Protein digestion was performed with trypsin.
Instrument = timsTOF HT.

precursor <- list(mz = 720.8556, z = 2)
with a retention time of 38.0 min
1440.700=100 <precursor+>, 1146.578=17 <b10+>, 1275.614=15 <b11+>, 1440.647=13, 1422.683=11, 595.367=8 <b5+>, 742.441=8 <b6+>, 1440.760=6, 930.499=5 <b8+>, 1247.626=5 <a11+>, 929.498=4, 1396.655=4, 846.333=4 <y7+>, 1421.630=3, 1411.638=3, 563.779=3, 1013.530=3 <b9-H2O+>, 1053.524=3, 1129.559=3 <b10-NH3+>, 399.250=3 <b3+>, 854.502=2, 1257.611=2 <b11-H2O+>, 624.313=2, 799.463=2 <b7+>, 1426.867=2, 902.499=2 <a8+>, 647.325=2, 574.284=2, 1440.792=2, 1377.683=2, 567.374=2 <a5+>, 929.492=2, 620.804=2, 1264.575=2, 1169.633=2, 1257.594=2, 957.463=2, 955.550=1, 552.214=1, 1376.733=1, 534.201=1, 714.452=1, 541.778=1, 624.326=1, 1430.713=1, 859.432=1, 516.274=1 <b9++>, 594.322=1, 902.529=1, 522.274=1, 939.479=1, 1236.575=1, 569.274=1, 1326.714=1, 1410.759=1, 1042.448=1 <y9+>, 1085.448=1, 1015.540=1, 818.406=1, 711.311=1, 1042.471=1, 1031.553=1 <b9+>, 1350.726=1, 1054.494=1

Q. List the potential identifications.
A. NRKPVFGMTDEF (very strong)